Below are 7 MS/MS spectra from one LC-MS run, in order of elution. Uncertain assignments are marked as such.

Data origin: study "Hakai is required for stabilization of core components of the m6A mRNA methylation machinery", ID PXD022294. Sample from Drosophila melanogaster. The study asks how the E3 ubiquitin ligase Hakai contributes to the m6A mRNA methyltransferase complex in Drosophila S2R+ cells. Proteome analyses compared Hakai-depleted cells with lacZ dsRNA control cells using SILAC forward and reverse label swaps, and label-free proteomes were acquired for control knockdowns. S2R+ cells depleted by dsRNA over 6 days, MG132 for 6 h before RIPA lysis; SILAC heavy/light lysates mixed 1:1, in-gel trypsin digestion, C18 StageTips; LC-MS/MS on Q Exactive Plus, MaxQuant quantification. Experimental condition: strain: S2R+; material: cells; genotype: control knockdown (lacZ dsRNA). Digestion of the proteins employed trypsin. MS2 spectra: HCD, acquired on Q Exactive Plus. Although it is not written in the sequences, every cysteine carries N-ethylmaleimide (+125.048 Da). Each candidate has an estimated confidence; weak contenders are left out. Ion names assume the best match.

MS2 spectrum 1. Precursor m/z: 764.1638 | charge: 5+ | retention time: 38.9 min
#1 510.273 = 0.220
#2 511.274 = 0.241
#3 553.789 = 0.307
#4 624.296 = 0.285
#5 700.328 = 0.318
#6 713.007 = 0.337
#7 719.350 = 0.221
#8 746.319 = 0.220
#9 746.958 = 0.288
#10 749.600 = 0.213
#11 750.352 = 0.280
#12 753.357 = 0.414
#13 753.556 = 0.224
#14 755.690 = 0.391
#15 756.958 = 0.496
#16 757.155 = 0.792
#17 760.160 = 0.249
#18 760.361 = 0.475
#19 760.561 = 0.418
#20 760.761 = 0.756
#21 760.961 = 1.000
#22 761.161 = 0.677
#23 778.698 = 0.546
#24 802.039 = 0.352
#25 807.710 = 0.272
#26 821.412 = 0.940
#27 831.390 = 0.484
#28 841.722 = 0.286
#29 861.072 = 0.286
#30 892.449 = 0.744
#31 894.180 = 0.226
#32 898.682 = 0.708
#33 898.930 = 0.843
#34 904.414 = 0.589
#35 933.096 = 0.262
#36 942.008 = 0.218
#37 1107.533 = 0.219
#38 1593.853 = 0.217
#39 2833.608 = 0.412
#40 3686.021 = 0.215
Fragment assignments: 510.273 -> b10++, 553.789 -> b11++, 713.007 -> b21+++, 755.690 -> b22+++, 760.361 -> precursor-H2O^5, 760.561 -> precursor-NH3^5, 760.761 -> precursor-NH3^5 13C, 760.961 -> precursor-NH3^5 13C2, 761.161 -> precursor-NH3^5 13C3, 821.412 -> y9, 831.390 -> y18-H2O++, 861.072 -> b26+++, 892.449 -> y10, 933.096 -> y29+++, 1107.533 -> y12
Sequence: SHGGRPLSNLSSTSSSSHTQQQSSAAQSQAGGNSGSSKK selected as M+1 - toss-up

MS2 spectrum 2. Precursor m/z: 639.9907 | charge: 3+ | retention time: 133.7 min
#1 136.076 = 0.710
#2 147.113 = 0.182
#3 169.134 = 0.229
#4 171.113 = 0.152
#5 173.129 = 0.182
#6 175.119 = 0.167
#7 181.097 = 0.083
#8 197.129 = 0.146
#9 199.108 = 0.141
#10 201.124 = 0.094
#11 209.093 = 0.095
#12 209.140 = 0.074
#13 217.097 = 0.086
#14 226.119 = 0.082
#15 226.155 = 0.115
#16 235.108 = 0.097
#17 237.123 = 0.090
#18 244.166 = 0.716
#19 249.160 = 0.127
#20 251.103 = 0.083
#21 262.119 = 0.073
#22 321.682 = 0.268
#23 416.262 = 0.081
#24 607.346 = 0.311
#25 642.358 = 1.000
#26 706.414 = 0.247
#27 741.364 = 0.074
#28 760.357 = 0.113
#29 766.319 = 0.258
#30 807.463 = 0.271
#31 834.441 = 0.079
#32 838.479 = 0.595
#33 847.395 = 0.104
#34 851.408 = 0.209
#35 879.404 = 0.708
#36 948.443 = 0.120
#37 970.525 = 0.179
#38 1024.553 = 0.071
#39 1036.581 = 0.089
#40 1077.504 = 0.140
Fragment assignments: 136.076 -> imm(Y), 147.113 -> y1, 226.155 -> y2-H2O, 244.166 -> y2, 262.119 -> b2, 607.346 -> y5, 706.414 -> y6, 807.463 -> y7, 847.395 -> b7, 948.443 -> b8, 970.525 -> y8
Sequence: FNNDKN[Deamidated]LTYTVSYIPK - toss-up / FNN[Deamidated]DKNLTYTVSYIPK - toss-up

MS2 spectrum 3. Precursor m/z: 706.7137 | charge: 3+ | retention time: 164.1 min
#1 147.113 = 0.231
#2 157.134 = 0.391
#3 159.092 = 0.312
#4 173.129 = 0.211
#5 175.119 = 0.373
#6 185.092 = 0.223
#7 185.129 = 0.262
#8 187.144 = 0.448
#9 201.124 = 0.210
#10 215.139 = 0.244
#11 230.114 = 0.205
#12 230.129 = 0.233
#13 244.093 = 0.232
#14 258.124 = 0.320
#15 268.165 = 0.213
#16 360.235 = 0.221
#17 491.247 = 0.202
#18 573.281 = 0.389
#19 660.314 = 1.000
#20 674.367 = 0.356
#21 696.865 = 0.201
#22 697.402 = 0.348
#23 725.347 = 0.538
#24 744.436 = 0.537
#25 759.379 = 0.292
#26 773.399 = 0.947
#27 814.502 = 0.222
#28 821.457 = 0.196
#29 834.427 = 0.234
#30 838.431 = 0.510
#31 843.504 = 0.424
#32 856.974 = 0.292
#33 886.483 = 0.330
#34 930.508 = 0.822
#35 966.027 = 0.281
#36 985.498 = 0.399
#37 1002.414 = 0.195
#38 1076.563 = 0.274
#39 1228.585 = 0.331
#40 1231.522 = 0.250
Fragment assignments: 159.092 -> imm(W), 175.119 -> y1, 230.129 -> a2, 258.124 -> b2, 360.235 -> y3, 744.436 -> y7, 821.457 -> y15++, 843.504 -> y8, 856.974 -> y16++, 930.508 -> y17++, 966.027 -> y18++
Sequence: WAFAVDRNNSIVGVIDGKR selected as M+1 - very likely

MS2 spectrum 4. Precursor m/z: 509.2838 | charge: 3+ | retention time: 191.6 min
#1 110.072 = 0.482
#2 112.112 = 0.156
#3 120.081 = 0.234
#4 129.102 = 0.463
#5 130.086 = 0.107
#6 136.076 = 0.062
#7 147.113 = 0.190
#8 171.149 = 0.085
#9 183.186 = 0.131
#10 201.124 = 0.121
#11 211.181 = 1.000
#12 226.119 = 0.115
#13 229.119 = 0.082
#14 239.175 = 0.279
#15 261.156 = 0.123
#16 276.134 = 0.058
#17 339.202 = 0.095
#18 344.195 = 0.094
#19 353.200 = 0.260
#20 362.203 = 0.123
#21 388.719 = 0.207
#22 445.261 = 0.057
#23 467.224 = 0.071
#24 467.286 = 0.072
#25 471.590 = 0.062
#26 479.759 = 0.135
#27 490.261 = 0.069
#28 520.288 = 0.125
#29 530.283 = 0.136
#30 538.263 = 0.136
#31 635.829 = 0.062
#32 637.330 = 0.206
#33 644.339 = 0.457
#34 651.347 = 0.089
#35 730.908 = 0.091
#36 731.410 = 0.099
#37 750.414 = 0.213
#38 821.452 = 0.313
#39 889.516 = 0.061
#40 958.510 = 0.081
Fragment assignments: 110.072 -> imm(H), 112.112 -> a1, 120.081 -> imm(F), 129.102 -> y1-H2O, 130.086 -> y1-NH3, 147.113 -> y1, 201.124 -> internal DI-CO, 211.181 -> a2, 229.119 -> internal DI, 239.175 -> b2, 261.156 -> y2, 276.134 -> internal FQ, 344.195 -> y3-H2O, 353.200 -> b6++, 362.203 -> y3, 388.719 -> b7++, 445.261 -> b8++, 467.224 -> internal DITH, 467.286 -> b4, 479.759 -> y8++, 490.261 -> y4, 530.283 -> y9++, 635.829 -> y11-NH3++, 637.330 -> y5, 644.339 -> y11++, 750.414 -> y6, 821.452 -> y7, 889.516 -> b8, 958.510 -> y8
Sequence: [Delta:H(2)C(2)]-IVDITHALFQTNK - likely

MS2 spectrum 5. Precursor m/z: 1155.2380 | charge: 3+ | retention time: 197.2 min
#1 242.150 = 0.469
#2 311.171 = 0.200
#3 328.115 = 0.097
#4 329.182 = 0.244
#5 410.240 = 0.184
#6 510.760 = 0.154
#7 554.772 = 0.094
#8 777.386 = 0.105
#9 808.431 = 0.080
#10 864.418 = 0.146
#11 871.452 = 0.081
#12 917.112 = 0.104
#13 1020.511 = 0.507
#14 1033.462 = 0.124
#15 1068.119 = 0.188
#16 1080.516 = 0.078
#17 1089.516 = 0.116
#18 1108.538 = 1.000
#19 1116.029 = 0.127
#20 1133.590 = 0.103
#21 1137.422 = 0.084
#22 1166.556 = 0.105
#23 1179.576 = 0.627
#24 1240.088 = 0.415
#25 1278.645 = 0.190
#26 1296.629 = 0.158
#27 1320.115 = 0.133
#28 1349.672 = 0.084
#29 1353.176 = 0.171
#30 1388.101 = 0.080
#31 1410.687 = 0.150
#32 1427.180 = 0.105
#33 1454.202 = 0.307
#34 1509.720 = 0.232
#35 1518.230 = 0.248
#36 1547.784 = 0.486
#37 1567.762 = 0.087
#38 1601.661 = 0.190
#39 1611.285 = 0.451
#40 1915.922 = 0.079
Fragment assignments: 242.150 -> b2, 311.171 -> b3-H2O, 329.182 -> b3, 410.240 -> b4-H2O, 554.772 -> y12++, 777.386 -> y9, 864.418 -> y10, 871.452 -> b8, 1080.516 -> y22++, 1108.538 -> y12, 1116.029 -> y23++, 1166.556 -> y24++, 1179.576 -> y13, 1240.088 -> y25++, 1278.645 -> y14, 1296.629 -> y26++, 1349.672 -> y15, 1353.176 -> y27++, 1410.687 -> y28++, 1454.202 -> y29++, 1509.720 -> y30-NH3++, 1518.230 -> y30++, 1547.784 -> y17, 1567.762 -> y31++, 1611.285 -> y32++, 1915.922 -> b17
Sequence: LQSVQSDLIFTAETHNMPTAVAPFSGATTGTGGR selected as M+1 - near certain

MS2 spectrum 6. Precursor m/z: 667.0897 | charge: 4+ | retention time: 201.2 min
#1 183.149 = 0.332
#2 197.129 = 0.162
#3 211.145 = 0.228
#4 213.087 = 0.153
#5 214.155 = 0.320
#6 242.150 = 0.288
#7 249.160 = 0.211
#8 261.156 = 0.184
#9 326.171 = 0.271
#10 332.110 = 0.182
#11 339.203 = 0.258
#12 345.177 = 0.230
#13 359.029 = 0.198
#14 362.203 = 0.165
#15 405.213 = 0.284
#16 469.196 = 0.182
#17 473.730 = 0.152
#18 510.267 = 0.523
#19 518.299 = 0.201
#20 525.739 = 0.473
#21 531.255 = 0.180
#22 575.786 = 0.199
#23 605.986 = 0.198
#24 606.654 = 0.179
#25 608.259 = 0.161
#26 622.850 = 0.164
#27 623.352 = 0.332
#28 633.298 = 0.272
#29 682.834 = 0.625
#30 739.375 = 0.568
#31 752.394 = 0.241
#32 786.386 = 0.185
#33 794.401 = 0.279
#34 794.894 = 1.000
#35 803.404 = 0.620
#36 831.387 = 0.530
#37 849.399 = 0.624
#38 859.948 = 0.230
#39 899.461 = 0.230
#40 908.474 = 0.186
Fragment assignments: 183.149 -> internal PL-CO, 211.145 -> internal PL, 213.087 -> internal DP, 214.155 -> a2, 242.150 -> b2, 326.171 -> internal DPL, 332.110 -> internal SED, 339.203 -> internal PLQ, 405.213 -> b3, 510.267 -> y4, 518.299 -> b4, 575.786 -> y9++, 605.986 -> y15+++, 623.352 -> y5, 633.298 -> y10++, 682.834 -> y11++, 739.375 -> y12++, 752.394 -> y6, 794.401 -> y13-H2O++, 794.894 -> y13-NH3++, 803.404 -> y13++, 831.387 -> b7-H2O, 849.399 -> b7, 859.948 -> y14++, 899.461 -> y7, 908.474 -> y15++
Sequence: QIYISEDPLQIVDNHFELPHEK selected as M+1 - near certain

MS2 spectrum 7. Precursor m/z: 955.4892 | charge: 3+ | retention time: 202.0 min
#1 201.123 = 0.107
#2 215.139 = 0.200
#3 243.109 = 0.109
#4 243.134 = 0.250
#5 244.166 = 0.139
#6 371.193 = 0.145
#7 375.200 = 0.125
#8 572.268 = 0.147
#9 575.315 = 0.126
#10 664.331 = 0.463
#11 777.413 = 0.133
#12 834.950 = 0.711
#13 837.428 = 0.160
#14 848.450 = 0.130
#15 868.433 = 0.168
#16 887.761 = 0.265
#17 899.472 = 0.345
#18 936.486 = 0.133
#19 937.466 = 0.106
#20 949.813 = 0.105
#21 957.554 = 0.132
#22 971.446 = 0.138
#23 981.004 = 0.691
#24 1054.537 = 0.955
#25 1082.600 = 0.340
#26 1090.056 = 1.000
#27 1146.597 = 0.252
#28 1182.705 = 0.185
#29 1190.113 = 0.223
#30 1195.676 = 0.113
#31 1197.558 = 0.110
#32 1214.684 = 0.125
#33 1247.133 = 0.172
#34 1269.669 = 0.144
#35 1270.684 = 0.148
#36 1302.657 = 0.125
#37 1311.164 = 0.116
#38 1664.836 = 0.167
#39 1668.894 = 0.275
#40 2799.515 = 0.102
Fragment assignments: 201.123 -> internal SL, 215.139 -> a2, 243.109 -> internal QN, 243.134 -> b2, 371.193 -> b3, 375.200 -> y3, 572.268 -> b5, 575.315 -> y5, 777.413 -> y14-H2O++, 834.950 -> y15++, 899.472 -> y16++, 981.004 -> y17++, 1054.537 -> y18++, 1090.056 -> y19++, 1146.597 -> y20++, 1190.113 -> y21++, 1214.684 -> y11, 1247.133 -> y22++, 1302.657 -> y23-NH3++, 1311.164 -> y23++, 1668.894 -> y15
Sequence: IEQNSLAFYEPELDVGDRVLSINNK selected as M+1 - near certain